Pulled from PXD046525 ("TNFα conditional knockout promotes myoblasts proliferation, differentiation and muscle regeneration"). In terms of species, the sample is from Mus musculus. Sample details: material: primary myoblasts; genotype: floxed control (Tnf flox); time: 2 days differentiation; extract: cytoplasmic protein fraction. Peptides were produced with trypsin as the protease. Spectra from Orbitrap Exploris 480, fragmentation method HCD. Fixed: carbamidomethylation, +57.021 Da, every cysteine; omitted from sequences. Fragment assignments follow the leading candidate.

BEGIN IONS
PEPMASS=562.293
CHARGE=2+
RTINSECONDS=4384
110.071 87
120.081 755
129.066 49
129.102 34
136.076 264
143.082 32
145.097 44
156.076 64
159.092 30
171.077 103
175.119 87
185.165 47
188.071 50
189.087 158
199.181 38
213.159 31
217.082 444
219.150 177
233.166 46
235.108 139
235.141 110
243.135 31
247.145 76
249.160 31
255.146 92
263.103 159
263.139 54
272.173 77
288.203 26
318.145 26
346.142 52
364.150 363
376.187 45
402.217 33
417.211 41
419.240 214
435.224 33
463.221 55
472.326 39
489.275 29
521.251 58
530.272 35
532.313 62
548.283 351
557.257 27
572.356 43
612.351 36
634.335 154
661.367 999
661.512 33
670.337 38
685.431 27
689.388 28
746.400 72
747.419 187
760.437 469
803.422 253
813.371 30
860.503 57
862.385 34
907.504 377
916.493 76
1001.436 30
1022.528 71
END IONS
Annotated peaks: y1 at 175.12 | y2 at 272.17 | y3 at 419.24 | y4 at 548.28 | y5 at 661.37 | y6 at 760.44 | y7 at 907.50 | y8 at 1022.53 | b2 at 217.08 | b3 at 364.15 | b4 at 463.22 | y2-NH3 at 255.15 | y3-NH3 at 402.22 | y4-H2O at 530.27 | b3-H2O at 346.14 | a2 at 189.09 | a4 at 435.22 | int(VL-CO) at 185.17 | int(VL) at 213.16 | int(FV-CO) at 219.15 | int(DF-CO) at 235.11 | int(LE) at 243.14 | int(FV) at 247.15 | int(DF) at 263.10 | int(FVLE) at 489.28 | F immonium at 120.08
Candidate sequences: {"TDFVLEFPR": 0.99}
PTMs: none | Elemental formula: C53H78N12O15 | Matched intensity: 69% | Bonds covered: 8 of 8